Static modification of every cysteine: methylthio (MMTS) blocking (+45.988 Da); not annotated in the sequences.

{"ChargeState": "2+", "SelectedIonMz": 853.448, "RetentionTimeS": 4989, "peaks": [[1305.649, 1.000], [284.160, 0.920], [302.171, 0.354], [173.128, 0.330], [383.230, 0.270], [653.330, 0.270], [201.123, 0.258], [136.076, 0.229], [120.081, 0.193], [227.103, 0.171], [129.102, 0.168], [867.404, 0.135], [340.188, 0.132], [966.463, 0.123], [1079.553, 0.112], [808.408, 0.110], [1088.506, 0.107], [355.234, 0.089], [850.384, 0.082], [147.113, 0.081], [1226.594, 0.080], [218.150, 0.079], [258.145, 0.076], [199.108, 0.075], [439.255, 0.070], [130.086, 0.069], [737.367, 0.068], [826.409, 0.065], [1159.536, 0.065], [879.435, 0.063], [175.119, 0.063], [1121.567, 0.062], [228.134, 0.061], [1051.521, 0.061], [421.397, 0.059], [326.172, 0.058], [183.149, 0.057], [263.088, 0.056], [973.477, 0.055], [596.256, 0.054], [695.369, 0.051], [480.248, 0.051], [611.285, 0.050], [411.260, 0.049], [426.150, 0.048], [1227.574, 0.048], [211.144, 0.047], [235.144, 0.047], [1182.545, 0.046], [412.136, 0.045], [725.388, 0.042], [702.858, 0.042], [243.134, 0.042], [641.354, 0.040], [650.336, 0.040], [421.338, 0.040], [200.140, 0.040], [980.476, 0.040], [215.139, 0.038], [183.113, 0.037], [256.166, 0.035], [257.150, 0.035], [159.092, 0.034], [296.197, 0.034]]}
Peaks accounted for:
* 147.113 = y1+ +K
* 218.150 = y2+ +A
* 480.248 = y4+ +FD
* 611.285 = y5+ +M
* 867.404 = y7+ +QQ
* 966.463 = y8+ +V
* 1079.553 = y9+ +L
* 1305.649 = y11+ +PE
* 653.330 = y11++
* 702.858 = y12++ +V
* 201.123 = b2+ +SL
* 302.171 = b3+ +T
* 129.102 = y1-H2O+
* 130.086 = y1-NH3+
* 200.140 = y2-H2O+
* 183.113 = b2-H2O+
* 284.160 = b3-H2O+
* 383.230 = b4-H2O+
* 173.128 = a2+
* 199.108 = int. PE-CO
* 215.139 = int. LT
* 227.103 = int. PE
* 228.134 = int. VQ
* 243.134 = int. EL
* 326.172 = int. VPE
* 340.188 = int. PEL
* 411.260 = int. LTVP
* 439.255 = int. VPEL
* 695.369 = int. PELVQQ
* 120.081 = F immonium
Proposed peptides:
- SLTVPELVQQMFDAK (0.99)
Modifications: none
Share of listed intensity explained: 72%
Cleavages seen: 10 of 14
Source protein: Tubulin beta chain-like (LOC103509741, A0A3Q0IU71)
Residues: 137-151
Residues whose order the peaks leave open: S1-L2, P5-E6, F12-D13

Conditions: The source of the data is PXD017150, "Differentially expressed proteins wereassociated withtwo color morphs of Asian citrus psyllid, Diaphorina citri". Sample species: Diaphorina citri. Proteolytic enzyme: trypsin. MS instrument: Q Exactive.